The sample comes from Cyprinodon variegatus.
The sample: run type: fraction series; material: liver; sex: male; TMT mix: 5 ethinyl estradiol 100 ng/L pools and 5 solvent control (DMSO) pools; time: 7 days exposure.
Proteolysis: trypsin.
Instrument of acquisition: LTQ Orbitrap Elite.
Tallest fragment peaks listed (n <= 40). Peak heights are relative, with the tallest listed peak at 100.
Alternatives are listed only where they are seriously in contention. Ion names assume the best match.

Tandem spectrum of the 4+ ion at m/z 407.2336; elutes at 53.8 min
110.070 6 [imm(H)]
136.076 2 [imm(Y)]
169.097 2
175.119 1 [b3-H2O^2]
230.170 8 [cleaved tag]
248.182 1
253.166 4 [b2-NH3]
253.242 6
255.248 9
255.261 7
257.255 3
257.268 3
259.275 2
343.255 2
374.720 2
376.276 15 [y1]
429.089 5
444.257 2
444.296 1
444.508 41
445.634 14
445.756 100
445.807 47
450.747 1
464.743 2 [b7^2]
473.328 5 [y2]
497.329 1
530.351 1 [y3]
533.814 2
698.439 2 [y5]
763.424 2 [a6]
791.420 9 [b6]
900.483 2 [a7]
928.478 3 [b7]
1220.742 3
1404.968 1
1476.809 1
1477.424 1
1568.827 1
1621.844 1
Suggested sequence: LRPFYNHPAGPK[TMT6plex] (90%)
Bond coverage: 5 of 11; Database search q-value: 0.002; Source protein: Mitochondrial pyruvate carrier (A0A3Q2E8Q8); Position in protein: 23-34; Organism: Cyprinodon variegatus; Order not fixed by the main ion series: L1-N6, P8-A9